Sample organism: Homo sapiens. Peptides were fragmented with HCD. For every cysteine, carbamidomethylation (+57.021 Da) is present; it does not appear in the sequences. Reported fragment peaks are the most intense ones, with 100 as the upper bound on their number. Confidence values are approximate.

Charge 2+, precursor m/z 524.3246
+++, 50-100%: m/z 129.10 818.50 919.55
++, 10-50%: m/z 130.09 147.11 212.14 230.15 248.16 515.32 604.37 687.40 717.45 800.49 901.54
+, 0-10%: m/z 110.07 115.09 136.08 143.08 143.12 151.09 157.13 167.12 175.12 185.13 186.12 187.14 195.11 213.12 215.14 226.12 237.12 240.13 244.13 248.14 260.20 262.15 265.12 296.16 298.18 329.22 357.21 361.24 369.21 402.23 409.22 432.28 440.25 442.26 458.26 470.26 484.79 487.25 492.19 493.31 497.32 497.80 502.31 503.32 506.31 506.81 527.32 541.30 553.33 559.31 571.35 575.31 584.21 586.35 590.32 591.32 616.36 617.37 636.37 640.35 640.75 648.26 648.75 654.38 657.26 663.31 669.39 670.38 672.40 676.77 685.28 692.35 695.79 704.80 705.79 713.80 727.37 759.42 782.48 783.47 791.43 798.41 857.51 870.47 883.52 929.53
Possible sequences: {"KTTLTAAITK": "secure, 99%"}
Modified residues: none | Formula: C46H86N12O15 | Monoisotopic mass: 1046.6336 Da | Precursor error: +1.0 ppm | Matched intensity: 69% | Cleavages seen: 9 of 9 | Taxon: Homo sapiens
Identified fragments: 147.11 [y1], 248.16 [y2], 361.24 [y3], 432.28 [y4], 503.32 [y5], 604.37 [y6], 717.45 [y7], 818.50 [y8], 919.55 [y9], 230.15 [b2], 616.36 [b6], 687.40 [b7], 800.49 [b8], 901.54 [b9], 129.10 [y1-H2O], 130.09 [y1-NH3], 586.35 [y6-H2O], 212.14 [b2-H2O], 213.12 [b2-NH3], 527.32 [b5-H2O], 669.39 [b7-H2O], 670.38 [b7-NH3], 782.48 [b8-H2O], 783.47 [b8-NH3], 883.52 [b9-H2O], 515.32 [precursor-H2O++], 115.09 [internal-AA-CO], 143.08 [internal-AA], 157.13 [internal-AI-CO], 185.13 [internal-AI], 187.14 [internal-TL-CO], 215.14 [internal-TL], 226.12 [internal-TAA-H2O], 244.13 [internal-TAA], 357.21 [internal-LTAA]